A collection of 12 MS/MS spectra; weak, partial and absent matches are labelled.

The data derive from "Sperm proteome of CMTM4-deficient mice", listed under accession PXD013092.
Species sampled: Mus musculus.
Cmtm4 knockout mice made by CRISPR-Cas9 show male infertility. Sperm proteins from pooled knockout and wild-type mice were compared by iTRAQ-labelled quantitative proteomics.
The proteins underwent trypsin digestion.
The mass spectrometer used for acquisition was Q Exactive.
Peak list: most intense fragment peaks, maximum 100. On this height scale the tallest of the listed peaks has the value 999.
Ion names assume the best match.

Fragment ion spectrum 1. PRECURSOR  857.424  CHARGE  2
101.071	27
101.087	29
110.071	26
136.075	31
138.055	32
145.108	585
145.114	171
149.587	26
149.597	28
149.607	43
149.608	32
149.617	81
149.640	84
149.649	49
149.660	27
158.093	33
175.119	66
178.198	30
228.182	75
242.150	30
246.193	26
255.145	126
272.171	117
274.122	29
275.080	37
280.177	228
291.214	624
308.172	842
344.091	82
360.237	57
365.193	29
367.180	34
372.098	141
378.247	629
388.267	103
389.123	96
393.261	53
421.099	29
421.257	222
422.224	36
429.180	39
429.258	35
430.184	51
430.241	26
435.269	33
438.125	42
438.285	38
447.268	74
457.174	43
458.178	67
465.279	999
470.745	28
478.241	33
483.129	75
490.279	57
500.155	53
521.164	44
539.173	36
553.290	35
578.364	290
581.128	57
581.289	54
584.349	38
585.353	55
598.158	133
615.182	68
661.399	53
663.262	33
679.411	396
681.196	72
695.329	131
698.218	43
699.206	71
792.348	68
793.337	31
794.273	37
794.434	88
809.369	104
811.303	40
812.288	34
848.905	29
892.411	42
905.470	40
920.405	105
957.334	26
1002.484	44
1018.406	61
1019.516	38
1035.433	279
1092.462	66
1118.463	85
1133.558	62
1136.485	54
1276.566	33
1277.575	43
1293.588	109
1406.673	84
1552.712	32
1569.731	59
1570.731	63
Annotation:
Imm-Q 101.071
Imm-Y 136.075
whole tag 145.108
internal IC[+57.0215] 274.122
a1 280.177
y1 291.214
b1 308.172
y2-H2O 360.237
internal C[+57.0215]D[-18.0106]N 372.098
y2 378.247
a2 393.261
b2 421.257
y3-H2O 447.268
y3 465.279
internal C[+57.0215]D[-18.0106]NQ 500.155
a3 553.290
y4 578.364
b3 581.289
y5-H2O 661.399
y5 679.411
y11-NH3++ 695.329
b5 792.348
y6 794.434
prec-NH3++ 848.905
a6 892.411
y7-NH3 905.470
b6 920.405
b7-NH3 1018.406
y8-NH3 1019.516
b7 1035.433
b8-H2O 1118.463
y9 1133.558
b8 1136.485
y10-NH3 1276.566
y10-NH3 isotope 1277.575
y10 1293.588
y11 1406.673
Proposed peptide: [+144.1021]-YIC[+57.0215]D[-18.0106]NQDTISSK[+144.1021]
Assignment confidence: 80%
Alternatives: [+144.1021]-YIC[+57.0215]ND[-18.0106]QDTISSK[+144.1021] (5%)
The order of two neighbouring residues is in doubt.

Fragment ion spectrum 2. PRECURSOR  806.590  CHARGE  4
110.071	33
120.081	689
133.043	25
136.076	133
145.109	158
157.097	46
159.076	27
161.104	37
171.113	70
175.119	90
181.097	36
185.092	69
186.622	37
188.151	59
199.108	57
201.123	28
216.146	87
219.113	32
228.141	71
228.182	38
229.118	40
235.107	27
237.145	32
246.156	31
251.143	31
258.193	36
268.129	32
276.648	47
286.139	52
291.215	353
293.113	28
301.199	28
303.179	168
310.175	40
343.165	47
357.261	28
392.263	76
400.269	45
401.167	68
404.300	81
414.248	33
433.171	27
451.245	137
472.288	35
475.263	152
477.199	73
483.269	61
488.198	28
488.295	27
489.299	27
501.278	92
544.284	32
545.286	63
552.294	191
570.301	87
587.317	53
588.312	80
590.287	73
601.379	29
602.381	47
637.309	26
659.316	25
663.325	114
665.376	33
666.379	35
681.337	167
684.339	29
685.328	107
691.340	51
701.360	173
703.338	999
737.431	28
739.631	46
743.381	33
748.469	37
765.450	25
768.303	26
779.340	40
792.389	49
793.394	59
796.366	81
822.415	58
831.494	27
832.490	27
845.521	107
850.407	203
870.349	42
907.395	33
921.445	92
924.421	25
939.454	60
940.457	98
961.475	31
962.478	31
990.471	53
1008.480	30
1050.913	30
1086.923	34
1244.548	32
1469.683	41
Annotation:
Imm-F 120.081
Imm-C(cam) 133.043
Imm-Y 136.076
whole tag 145.109
internal SP-CO 157.097
internal AS 159.076
internal PT-CO 171.113
internal PT-H2O 181.097
internal SP 185.092
a1 188.151
internal PT 199.108
internal IS 201.123
b1 216.146
internal FA 219.113
internal SPT-H2O 268.129
y3++ 276.648
internal SPT 286.139
y1 291.215
b2 303.179
internal PTSD 401.167
y2 451.245
b4-H2O 483.269
b4 501.278
y3 552.294
b5-H2O 570.301
b5 588.312
y4-H2O 663.325
y4 681.337
b6-H2O 685.328
b6 703.338
y5-NH3 779.340
y5 796.366
a7 822.415
b7 850.407
y6-NH3 907.395
b8 921.445
y6 924.421
b9-H2O 990.471
b9 1008.480
y16-H2O++ 1050.913
Proposed peptide: [+144.1021]-ASPTSDFASPTYDLISSGC[+57.0215]C[+57.0215]QDETC[+57.0215]K[+144.1021] + a calcium ion in place of two protons (+37.947 Da) (site open)
Assignment confidence: 90%

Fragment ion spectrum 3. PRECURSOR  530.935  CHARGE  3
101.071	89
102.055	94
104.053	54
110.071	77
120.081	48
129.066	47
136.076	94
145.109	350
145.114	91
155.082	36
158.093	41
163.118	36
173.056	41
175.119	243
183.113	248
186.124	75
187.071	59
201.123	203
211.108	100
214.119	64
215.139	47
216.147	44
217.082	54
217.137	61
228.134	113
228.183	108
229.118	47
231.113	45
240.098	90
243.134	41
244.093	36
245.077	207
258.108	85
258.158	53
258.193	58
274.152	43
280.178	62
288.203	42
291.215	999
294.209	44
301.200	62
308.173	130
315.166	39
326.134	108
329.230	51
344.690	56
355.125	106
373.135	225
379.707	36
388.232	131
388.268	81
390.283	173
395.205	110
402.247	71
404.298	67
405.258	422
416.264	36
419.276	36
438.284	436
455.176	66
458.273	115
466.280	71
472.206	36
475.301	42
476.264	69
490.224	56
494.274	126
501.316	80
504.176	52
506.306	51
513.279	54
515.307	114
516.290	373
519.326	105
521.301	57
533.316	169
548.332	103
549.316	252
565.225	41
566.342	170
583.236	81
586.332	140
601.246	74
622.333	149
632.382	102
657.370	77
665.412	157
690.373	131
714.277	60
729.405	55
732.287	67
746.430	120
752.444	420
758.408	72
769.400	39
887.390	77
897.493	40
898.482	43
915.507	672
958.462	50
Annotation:
Imm-Q 101.071
a1 102.055
Imm-M 104.053
whole tag 145.109
a2 201.123
b2-H2O 211.108
b2 229.118
y1 291.215
b3-H2O 326.134
internal DEQ-H2O 355.125
internal DEQ 373.135
y2-NH3 388.232
y2 405.258
b4-H2O 455.176
internal VDEQ 472.206
internal DEQM 504.176
y3-H2O 515.307
y3-NH3 516.290
y3 533.316
b5-H2O 583.236
b5 601.246
y4 632.382
b6-H2O 714.277
y5-NH3 729.405
b6 732.287
y5 746.430
Proposed peptide: EVDEQMLNVQNK[+144.1021]
Assignment confidence: 99%
Bonds covered: 8 of 11 | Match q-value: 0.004

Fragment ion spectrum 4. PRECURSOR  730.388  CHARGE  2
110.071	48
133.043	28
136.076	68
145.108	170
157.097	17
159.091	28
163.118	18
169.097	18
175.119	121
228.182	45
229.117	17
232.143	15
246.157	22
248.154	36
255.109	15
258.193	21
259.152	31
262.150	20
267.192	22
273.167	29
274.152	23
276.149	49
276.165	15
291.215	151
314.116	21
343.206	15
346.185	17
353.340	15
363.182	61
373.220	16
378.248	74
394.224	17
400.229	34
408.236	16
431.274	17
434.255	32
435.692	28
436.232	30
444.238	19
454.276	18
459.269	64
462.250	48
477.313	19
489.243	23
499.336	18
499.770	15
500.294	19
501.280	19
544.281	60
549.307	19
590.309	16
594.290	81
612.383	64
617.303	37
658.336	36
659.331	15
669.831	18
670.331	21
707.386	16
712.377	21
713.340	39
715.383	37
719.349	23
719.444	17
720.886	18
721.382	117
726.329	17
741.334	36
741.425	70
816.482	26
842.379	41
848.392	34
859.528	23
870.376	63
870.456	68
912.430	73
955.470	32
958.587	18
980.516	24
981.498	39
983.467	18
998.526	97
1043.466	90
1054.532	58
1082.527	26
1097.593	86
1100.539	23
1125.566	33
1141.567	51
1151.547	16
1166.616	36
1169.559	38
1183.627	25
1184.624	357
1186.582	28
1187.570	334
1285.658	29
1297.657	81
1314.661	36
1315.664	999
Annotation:
whole tag 145.108
a1 248.154
b1 276.149
y1 291.215
b2 363.182
y2 378.248
a3 434.255
b3-H2O 444.238
b3 462.250
y3 477.313
y7++ 499.770
b4 590.309
b5 719.349
prec-H2O++ 721.382
y5 741.425
a6 842.379
b6 870.376
a7 955.470
y7-H2O 980.516
y7-NH3 981.498
b7 983.467
y7 998.526
a8 1054.532
b8 1082.527
y8 1097.593
a9 1141.567
b9-H2O 1151.547
y9-H2O 1166.616
b9 1169.559
y9 1184.624
Proposed peptide: [+144.1021]-MSVQEEIVSK[+144.1021] + a sodium ion in place of a proton (+21.982 Da) (site open)
Assignment confidence: 90%

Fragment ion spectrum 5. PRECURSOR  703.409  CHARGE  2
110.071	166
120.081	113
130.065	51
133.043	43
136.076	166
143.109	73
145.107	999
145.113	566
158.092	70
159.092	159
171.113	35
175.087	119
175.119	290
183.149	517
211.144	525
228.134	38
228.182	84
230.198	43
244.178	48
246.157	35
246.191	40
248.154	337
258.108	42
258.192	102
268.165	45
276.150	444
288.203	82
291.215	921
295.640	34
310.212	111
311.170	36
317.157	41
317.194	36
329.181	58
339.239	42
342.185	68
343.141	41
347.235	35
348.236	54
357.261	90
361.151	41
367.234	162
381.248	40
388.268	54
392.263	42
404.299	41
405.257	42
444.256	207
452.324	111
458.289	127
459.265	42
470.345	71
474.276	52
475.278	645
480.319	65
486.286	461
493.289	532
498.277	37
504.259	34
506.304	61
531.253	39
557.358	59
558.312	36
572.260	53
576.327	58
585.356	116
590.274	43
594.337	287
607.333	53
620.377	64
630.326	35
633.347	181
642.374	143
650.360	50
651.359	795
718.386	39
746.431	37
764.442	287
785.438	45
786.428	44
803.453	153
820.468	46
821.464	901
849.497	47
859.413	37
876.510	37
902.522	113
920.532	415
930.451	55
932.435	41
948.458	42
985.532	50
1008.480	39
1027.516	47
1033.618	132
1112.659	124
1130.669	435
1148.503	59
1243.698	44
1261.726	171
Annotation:
Imm-W 159.092
internal GL 171.113
internal PL-CO 183.149
internal PL 211.144
internal GLG 228.134
a1 248.154
b1 276.150
y1 291.215
internal PLV 310.212
internal GLGT 329.181
internal GTW[+15.9949]-H2O 343.141
internal GTW[+15.9949] 361.151
internal PLVG 367.234
a3 458.289
y2-H2O 475.278
internal PLVGL 480.319
b3 486.286
y2 493.289
a4 557.358
y3-H2O 576.327
b4 585.356
y3 594.337
y4-H2O 633.347
b5 642.374
y4 651.359
y5-H2O 746.431
y5 764.442
y6-H2O 803.453
y6 821.464
y7-H2O 902.522
y7 920.532
y8 1033.618
y9-H2O 1112.659
y9 1130.669
Proposed peptide: [+144.1021]-MPLVGLGTW[+15.9949]K[+144.1021]
Assignment confidence: 45%
Alternatives: [+144.1021]-MPIVGLGTW[+15.9949]K[+144.1021] (45%)
I/L variants: identical fragment masses.

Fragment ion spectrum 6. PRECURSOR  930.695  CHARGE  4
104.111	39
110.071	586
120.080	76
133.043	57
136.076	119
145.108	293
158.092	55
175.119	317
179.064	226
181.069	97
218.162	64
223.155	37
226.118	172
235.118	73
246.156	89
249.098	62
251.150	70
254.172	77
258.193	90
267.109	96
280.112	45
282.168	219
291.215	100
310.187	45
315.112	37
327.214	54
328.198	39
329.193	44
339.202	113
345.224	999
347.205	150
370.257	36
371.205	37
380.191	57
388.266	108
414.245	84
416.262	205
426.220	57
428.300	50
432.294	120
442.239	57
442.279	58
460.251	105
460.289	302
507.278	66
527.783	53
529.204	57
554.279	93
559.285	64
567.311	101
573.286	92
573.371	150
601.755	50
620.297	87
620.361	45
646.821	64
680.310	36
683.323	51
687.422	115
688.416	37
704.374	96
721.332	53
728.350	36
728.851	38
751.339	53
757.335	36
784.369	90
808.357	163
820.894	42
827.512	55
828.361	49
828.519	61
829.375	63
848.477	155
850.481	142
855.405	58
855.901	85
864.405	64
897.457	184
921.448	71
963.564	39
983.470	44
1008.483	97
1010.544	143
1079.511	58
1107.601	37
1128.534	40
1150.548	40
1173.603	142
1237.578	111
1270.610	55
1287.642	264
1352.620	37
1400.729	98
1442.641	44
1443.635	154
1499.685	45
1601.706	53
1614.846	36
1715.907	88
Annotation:
Imm-H 110.071
Imm-F 120.080
Imm-C(cam) 133.043
Imm-Y 136.076
whole tag 145.108
y1-NH3 158.092
y1 175.119
a1 254.172
b1 282.168
y3-H2O 327.214
y3-NH3 328.198
internal PQI 339.202
y3 345.224
internal IHE 380.191
y4-H2O 442.239
y4 460.251
b3 507.278
internal HEFD 529.204
internal PQILD 567.311
b8++ 573.286
b4 620.361
b9++ 646.821
internal PQILDH 704.374
y6 721.332
b10++ 728.350
b10++ isotope 728.851
y7 808.357
b12++ 820.894
b6 848.477
b13-H2O++ 855.405
b13-NH3++ 855.901
b13++ 864.405
y8 921.448
y9 1008.483
y10 1079.511
b8-NH3 1128.534
y11 1150.548
y12 1237.578
y13 1352.620
y14 1499.685
Proposed peptide: [+144.1021]-HPQILDHC[+57.0215]FYQGSIIHEFDSAASISTC[+57.0215]N[+0.9840]GLR via the M+1 peak
Assignment confidence: 90%
Bonds covered: 21 of 30

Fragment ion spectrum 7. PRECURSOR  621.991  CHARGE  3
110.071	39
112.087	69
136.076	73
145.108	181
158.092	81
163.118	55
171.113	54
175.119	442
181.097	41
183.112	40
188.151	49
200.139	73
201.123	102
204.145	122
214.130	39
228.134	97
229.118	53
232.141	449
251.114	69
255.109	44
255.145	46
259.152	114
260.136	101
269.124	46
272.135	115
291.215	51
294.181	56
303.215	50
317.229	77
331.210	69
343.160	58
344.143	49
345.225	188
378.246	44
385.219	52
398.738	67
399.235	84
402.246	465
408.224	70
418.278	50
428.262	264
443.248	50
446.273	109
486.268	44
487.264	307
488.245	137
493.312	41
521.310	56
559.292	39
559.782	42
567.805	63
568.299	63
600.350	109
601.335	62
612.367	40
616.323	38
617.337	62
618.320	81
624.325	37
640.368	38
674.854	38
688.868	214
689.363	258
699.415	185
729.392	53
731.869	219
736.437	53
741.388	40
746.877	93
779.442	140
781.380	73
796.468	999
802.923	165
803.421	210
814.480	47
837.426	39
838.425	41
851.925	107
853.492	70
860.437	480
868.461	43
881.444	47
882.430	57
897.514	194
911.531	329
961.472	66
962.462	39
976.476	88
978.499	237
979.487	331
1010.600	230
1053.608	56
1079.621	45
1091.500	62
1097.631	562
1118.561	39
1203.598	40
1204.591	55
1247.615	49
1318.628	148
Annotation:
Imm-R-NH3 112.087
Imm-Y 136.076
whole tag 145.108
y1-NH3 158.092
y1 175.119
b1 259.152
y2-NH3 272.135
internal N[+0.9840]LN 343.160
y3-NH3 385.219
internal IER 399.235
y3 402.246
b6++ 443.248
b3 487.264
y9-H2O++ 559.292
y9-NH3++ 559.782
y9++ 568.299
b4 600.350
prec-NH3+++ 616.323
y5 618.320
y11++ 689.363
b5 729.392
b11++ 731.869
y12++ 746.877
y6 781.380
y13++ 803.421
b6-NH3 868.461
y7 882.430
y8-H2O 961.472
y8-NH3 962.462
y8 979.487
y9-NH3 1118.561
y10-NH3 1247.615
Proposed peptide: [+144.1021]-NLDIERPTYTN[+0.9840]LNR
Assignment confidence: 90%
Bonds covered: 11 of 13

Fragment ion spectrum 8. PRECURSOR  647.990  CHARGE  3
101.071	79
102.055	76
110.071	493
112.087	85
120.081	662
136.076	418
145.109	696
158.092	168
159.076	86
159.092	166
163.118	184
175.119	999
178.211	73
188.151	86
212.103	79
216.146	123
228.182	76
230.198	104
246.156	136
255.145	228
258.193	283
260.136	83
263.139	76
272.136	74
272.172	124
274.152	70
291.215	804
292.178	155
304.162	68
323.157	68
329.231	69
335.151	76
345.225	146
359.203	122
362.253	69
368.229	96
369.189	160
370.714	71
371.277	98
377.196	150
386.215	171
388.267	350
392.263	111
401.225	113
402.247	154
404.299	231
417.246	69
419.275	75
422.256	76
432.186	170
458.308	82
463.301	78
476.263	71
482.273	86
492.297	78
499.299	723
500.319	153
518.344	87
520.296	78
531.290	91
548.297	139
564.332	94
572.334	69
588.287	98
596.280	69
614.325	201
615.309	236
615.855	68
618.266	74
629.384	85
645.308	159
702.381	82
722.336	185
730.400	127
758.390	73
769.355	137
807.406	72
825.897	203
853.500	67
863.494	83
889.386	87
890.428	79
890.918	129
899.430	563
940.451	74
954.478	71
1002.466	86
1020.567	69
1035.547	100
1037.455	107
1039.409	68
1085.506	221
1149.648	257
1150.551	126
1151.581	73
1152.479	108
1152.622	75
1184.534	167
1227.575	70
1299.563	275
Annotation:
Imm-Q 101.071
Imm-H 110.071
Imm-R-NH3 112.087
Imm-F 120.081
whole tag 145.109
y1-NH3 158.092
y1 175.119
y2-NH3 272.136
b1 292.178
y3-NH3 369.189
y3 386.215
y4-NH3 482.273
b3 492.297
y4 499.299
y5 614.325
b11++ 722.336
y13++ 769.355
y14++ 825.897
Proposed peptide: [+144.1021]-FLSHQSIFSDDLPNR plus a sodium ion in place of a proton (+21.982 Da), site not determined
Assignment confidence: 90%

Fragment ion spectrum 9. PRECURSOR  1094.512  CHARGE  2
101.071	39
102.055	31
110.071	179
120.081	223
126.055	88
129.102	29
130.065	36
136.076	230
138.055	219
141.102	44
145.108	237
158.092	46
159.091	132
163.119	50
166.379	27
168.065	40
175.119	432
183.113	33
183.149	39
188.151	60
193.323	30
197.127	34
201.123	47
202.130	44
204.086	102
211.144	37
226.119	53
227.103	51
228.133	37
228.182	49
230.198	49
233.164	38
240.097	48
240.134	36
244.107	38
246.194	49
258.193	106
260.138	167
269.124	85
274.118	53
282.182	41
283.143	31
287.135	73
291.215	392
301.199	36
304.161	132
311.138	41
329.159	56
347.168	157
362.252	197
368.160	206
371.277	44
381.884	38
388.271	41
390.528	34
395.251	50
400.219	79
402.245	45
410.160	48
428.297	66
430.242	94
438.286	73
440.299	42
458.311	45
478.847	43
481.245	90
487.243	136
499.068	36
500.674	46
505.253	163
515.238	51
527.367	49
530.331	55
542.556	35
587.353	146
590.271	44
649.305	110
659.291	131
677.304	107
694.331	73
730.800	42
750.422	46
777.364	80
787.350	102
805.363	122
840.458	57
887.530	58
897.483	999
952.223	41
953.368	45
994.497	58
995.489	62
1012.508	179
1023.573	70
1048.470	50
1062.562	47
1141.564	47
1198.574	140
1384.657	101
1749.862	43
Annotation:
Imm-Q 101.071
Imm-E 102.055
Imm-F 120.081
Imm-Y 136.076
whole tag 145.108
y1-NH3 158.092
Imm-W 159.091
y1 175.119
internal WG 244.107
b1 260.138
internal SW 274.118
internal YF-CO 283.143
y2-NH3 287.135
y2 304.161
internal YF 311.138
b2-H2O 329.159
b2 347.168
internal GYF 368.160
y3-NH3 400.219
internal GYFL 481.245
a3 505.253
b3-H2O 515.238
y4 530.331
b4 590.271
a5 649.305
b5-H2O 659.291
b5 677.304
a6 777.364
b6-H2O 787.350
b6 805.363
y6 840.458
y7 897.483
y8-NH3 994.497
b8 1048.470
Proposed peptide: [+144.1021]-N[+0.9840]SWGSQWGENGYFLIER
Assignment confidence: 99%
Bonds covered: 11 of 16 | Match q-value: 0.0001

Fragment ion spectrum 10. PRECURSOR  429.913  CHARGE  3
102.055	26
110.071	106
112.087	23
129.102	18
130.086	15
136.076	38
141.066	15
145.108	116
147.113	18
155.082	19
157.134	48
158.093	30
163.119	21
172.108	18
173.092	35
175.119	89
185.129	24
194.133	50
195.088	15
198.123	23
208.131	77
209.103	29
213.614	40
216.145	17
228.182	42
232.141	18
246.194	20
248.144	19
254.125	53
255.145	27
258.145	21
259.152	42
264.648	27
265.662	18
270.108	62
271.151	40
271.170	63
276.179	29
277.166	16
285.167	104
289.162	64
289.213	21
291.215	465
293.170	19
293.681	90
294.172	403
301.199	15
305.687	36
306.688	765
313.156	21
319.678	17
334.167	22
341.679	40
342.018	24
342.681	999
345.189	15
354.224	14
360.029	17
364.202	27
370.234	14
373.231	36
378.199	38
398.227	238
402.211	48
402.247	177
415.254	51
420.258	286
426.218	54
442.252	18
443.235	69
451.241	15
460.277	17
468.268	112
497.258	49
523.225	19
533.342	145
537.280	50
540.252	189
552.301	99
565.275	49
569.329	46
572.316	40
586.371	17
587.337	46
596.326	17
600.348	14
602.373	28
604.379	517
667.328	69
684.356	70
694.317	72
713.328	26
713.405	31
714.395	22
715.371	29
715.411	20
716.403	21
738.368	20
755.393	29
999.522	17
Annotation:
Imm-E 102.055
Imm-R-NH3 112.087
whole tag 145.108
internal PG 155.082
internal AL-CO 157.134
internal AL 185.129
b2++ 208.131
b3-NH3++ 248.144
b1 259.152
internal PGN[+0.9840] 270.108
b4++ 285.167
y1 291.215
b5-NH3++ 334.167
b5++ 342.681
b6++ 378.199
b2-NH3 398.227
y2-H2O 402.247
b2 415.254
y2 420.258
y3 533.342
b4-NH3 552.301
b4 569.329
y4-H2O 586.371
y4 604.379
b5-NH3 667.328
b5 684.356
b6-NH3 738.368
b6 755.393
Proposed peptide: [+144.1021]-NRPGN[+0.9840]ALEK[+144.1021]
Assignment confidence: 99%
Bonds covered: 7 of 8 | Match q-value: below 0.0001

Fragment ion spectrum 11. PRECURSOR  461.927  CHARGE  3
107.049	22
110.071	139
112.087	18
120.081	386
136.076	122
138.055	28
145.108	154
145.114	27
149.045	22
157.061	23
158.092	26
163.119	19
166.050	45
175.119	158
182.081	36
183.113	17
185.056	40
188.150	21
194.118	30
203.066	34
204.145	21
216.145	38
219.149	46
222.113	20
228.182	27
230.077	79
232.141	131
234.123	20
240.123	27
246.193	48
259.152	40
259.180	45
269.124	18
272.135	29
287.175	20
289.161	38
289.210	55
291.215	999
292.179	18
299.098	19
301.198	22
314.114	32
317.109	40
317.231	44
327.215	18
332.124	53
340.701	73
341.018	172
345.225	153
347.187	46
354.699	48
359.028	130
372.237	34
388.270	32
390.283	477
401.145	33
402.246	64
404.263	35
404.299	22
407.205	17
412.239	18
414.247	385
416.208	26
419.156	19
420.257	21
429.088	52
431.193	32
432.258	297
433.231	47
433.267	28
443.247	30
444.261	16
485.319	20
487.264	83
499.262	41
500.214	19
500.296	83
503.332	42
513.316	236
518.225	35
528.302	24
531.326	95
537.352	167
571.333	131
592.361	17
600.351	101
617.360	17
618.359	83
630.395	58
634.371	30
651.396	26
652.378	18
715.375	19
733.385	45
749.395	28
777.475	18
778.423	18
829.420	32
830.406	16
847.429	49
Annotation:
Imm-F 120.081
whole tag 145.108
internal SN[+0.9840]-H2O 185.056
internal SN[+0.9840] 203.066
a1 204.145
internal N[+0.9840]N 230.077
b1 232.141
y1 291.215
internal SN[+0.9840]N-H2O 299.098
internal SN[+0.9840]N 317.109
a2 317.231
b2-H2O 327.215
b2 345.225
y8+++ 347.187
y2 390.283
a3 404.263
b3-H2O 414.247
b3 432.258
a4 503.332
b4-H2O 513.316
b4 531.326
y3 537.352
b5-H2O 600.351
b5 618.359
y4-NH3 634.371
y4 651.396
b6-H2O 715.375
b6 733.385
y5-NH3 749.395
b7-H2O 829.420
b7-NH3 830.406
b7 847.429
Proposed peptide: [+144.1021]-SISVSN[+0.9840]NFVK[+144.1021]
Assignment confidence: 95%
Bonds covered: 9 of 9 | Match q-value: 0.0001

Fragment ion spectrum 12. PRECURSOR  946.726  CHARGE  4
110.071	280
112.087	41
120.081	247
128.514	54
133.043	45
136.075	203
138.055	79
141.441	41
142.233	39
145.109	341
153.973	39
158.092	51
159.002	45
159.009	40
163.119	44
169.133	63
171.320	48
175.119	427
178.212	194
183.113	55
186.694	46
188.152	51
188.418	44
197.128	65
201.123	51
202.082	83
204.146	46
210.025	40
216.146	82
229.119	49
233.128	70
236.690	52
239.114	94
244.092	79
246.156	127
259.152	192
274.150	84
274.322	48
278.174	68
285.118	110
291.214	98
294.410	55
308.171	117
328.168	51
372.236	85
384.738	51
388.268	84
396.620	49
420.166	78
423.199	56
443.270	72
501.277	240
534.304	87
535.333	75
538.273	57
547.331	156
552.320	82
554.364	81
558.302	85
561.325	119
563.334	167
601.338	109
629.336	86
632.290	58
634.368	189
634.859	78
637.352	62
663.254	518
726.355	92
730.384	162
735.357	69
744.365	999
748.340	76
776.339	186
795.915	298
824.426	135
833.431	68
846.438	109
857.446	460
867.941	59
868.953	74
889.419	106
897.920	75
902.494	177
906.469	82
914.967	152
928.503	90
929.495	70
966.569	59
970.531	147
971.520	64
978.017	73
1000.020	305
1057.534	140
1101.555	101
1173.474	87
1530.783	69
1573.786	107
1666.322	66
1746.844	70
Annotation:
Imm-H 110.071
Imm-R-NH3 112.087
Imm-F 120.081
Imm-Y 136.075
whole tag 145.109
y1-NH3 158.092
y1 175.119
internal LS-H2O 183.113
internal LS 201.123
internal SN 202.082
internal DI 229.119
internal HT 239.114
internal GAD 244.092
y2 246.156
b1 259.152
internal GLH 308.171
b2 372.236
internal N[+0.9840]GLH 423.199
b3 501.277
b4 558.302
y11++ 601.338
b5 629.336
b6-H2O 726.355
y7 730.384
b6 744.365
y14++ 795.915
y15++ 846.438
b7 857.446
y16++ 914.967
b8 970.531
y18++ 1000.020
y19++ 1057.534
y14-NH3 1573.786
Proposed peptide: [+144.1021]-NLEGADILSNTFYSN[+0.9840]GLHTPYETTIRPTASQAR via the M+1 peak
Assignment confidence: 85%
Bonds covered: 17 of 32